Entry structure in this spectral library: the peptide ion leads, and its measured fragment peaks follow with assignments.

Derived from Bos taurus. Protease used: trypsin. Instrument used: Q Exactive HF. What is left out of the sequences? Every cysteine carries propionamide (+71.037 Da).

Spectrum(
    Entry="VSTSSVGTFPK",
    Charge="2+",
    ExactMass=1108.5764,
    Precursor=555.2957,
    Mz=[84.045,84.081,86.097,129.103,141.102,143.082,147.113,159.113,161.092,169.097,171.077,175.119,187.108,187.144,189.087,212.959,212.983,215.140,226.156,240.098,244.166,258.109,270.146,357.177,391.234,422.712,444.236,453.239,487.750,492.281,549.303,566.256,648.372,667.824,724.863,735.403,822.434,923.482,974.486,1010.515],
    abundance=[142,87,180,117,205,215,158,965,296,233,278,133,902,267,278,169,81,130,185,149,999,175,385,92,306,134,605,152,394,119,911,86,423,122,194,650,673,700,123,482],
    label=["","imm K-NH3","","y1-H2O","","","y1","a2","int. ST-CO","b2-H2O","int. ST-H2O","","b2","","int. ST","","","","y2-H2O","","y2","","b3-H2O","b4-H2O","y3","","","y9-H2O^2","","y4","y5","","y6","","","y7","y8","y9","","y10"]
)
Match confidence: secure

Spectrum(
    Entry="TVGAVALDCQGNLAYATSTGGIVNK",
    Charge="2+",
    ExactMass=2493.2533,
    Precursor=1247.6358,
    Mz=[174.482,258.145,261.156,268.986,299.856,303.580,311.171,329.181,360.223,382.206,410.240,481.276,587.350,594.351,688.391,701.047,741.965,775.433,876.483,943.149,947.508,948.530,1110.580,1181.605,1294.695,1465.758,1767.830,1768.884,1882.896,1883.886,2066.995,2067.967,2216.951],
    abundance=[305,281,574,268,287,392,361,610,410,472,399,699,534,332,443,346,306,639,498,288,976,429,966,882,398,999,388,551,531,939,441,478,338],
    label=["","b3","y2","","","","b4-H2O","b4","y3","","b5-H2O","b6-H2O","y6","b7-H2O","y7","","","y8","y9","","y10","","y11","y12","y13","y15","","","y18","y18 isotope","y20","",""]
)
Match confidence: secure

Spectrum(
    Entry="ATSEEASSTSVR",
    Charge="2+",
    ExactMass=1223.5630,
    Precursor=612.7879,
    Mz=[100.076,102.055,127.087,145.097,155.081,171.076,173.092,175.119,189.087,197.092,199.071,212.961,217.082,224.103,242.113,259.092,274.188,300.118,328.113,330.129,343.161,346.122,353.145,361.220,371.155,399.150,417.161,462.267,482.186,500.197,517.743,518.224,549.298,636.329,707.367,818.401,836.408,947.445,965.450,1052.480],
    abundance=[137,57,87,362,181,113,398,147,224,46,111,103,400,87,256,48,67,54,136,61,49,197,86,114,122,57,60,170,52,64,133,50,308,862,999,97,683,49,244,457],
    label=["","imm E","","a2","b2-H2O","int. TS-H2O","b2","y1","int. TS","","int. SE-H2O","","int. SE","","b3-H2O","int. EE","y2","","int. SEE-H2O","int. EEA","","int. SEE","","y3","b4-H2O","","int. SEEA","y4","","b5-H2O","y10-H2O^2","","y5","y6","y7","y8-H2O","y8","y9-H2O","y9","y10"]
)
Match confidence: secure